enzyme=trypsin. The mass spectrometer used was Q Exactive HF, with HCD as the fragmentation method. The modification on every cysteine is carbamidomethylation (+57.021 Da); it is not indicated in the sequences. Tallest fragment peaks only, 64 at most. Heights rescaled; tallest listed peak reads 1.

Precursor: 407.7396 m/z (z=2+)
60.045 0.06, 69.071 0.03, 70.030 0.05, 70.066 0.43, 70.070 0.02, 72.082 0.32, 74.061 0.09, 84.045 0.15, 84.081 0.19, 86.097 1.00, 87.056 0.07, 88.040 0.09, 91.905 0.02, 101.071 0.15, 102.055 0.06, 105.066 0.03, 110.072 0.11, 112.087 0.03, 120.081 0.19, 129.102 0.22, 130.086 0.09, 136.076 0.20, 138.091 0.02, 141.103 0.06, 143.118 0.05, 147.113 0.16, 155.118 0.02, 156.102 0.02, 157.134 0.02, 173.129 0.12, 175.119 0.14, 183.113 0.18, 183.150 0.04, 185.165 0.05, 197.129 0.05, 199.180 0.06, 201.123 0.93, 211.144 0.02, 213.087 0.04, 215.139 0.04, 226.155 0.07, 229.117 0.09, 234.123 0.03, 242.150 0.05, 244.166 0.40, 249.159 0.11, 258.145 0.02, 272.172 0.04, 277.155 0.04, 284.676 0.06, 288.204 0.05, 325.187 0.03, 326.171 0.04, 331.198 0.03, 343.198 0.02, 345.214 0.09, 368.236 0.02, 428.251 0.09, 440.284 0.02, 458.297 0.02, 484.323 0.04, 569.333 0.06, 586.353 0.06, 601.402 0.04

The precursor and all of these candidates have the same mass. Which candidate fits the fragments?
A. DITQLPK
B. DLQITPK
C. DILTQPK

Option B. Matched fragment ions of the b and y series: 4 for A, 6 for B and 4 for C.

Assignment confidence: secure, 99%
Fragment matches: 147.11 (y1); 244.17 (y2); 345.21 (y3); 458.30 (y4); 586.35 (y5); 229.12 (b2); 129.10 (y1-H2O); 130.09 (y1-NH3); 226.16 (y2-H2O); 440.28 (y4-H2O); 569.33 (y5-NH3); 284.68 (y5-H2O(2+)); 88.04 (a1); 201.12 (a2); 197.13 (int IT-H2O); 215.14 (int IT); 242.15 (int LQ); 325.19 (int QIT-H2O); 343.20 (int QIT); 70.07 (immonium P); 74.06 (immonium T); 84.05 (immonium Q-NH3); 84.08 (immonium K-NH3); 86.10 (immonium L/I); 101.07 (immonium Q)